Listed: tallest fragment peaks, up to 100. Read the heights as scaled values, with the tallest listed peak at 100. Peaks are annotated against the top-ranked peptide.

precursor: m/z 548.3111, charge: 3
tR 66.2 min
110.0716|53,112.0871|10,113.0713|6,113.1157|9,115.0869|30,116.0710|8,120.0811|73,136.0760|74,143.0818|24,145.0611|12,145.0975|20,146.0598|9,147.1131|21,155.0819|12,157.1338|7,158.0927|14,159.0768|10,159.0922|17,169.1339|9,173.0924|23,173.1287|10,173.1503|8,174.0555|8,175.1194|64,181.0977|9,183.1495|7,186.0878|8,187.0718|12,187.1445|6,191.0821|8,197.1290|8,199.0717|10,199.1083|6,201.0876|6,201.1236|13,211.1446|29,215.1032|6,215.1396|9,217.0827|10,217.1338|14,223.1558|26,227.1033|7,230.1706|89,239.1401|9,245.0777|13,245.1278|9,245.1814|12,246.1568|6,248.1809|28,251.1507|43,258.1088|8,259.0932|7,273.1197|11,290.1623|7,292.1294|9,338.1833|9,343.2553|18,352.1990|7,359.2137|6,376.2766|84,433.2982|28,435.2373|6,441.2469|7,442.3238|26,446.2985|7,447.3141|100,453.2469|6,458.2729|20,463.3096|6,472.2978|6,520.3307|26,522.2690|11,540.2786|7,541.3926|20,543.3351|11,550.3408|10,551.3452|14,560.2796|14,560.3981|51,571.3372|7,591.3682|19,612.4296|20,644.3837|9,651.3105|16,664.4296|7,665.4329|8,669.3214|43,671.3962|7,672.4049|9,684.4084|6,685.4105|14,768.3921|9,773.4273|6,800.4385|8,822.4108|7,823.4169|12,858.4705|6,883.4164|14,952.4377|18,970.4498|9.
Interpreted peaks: 376.2766 = y1+ | 447.3141 = y2+ | 560.3981 = y3+ | 251.1507 = b2+ | 352.1990 = b3+ | 453.2469 = b4+ | 540.2786 = b5+ | 669.3214 = b6+ | 768.3921 = b7+ | 883.4164 = b8+ | 970.4498 = b9+ | 435.2373 = b4-H2O+ | 522.2690 = b5-H2O+ | 651.3105 = b6-H2O+ | 952.4377 = b9-H2O+ | 223.1558 = a2+ | 110.0716 = Imm-H | 230.1706 = tag ion
Sequences that fit:
- HLTTSEVDSLLAK[+229.1629]	very strong
Monoisotopic mass: 1641.9140 Da
Intensity explained: 34%
Stretches of unproven order: H1-L2

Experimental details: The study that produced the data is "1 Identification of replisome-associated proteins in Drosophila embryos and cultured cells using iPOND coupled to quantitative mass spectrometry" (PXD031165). The analysed material came from Drosophila melanogaster. Recorded for this sample: extract: iPOND streptavidin pull-down of EdU-labelled nascent chromatin; multiplexed conditions: EdU pulse and thymidine chase replicates. Peptides were generated by digestion with trypsin. Which fragmentation method? HCD.